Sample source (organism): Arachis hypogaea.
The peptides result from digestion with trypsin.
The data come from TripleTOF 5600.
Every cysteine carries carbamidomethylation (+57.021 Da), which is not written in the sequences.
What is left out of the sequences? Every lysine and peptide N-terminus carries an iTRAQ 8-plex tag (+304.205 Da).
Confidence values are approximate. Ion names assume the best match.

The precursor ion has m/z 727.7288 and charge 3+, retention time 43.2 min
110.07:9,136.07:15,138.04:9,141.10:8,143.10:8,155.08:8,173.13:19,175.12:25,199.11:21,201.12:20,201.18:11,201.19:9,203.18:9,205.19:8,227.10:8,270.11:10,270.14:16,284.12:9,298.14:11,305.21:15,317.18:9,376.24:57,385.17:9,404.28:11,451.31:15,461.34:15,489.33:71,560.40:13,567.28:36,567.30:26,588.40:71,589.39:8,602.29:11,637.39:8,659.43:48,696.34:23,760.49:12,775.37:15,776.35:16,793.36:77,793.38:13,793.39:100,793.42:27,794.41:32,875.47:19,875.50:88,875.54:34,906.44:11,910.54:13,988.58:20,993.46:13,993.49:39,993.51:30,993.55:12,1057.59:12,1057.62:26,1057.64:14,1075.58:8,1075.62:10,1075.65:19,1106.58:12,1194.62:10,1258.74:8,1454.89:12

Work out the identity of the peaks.
y1 at 175.12, y5 at 567.28, y6 at 696.34, y7 at 793.39, y8 at 906.44, y9 at 993.49, y10 at 1106.58, b1 at 376.24, b2 at 489.33, b3 at 588.40, b4 at 659.43, b5 at 760.49, b6 at 875.50, b7 at 988.58, b8 at 1075.62, y7-H2O at 775.37, y7-NH3 at 776.35, b8-H2O at 1057.62, a2 at 461.34, a3 at 560.40, int(LS-CO) at 173.13, int(LS) at 201.12, int(PE) at 227.10, int(PEGT) at 385.17, imm Y at 136.07

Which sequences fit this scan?
* ALVATDLSISIPEGTYAR, probability 99%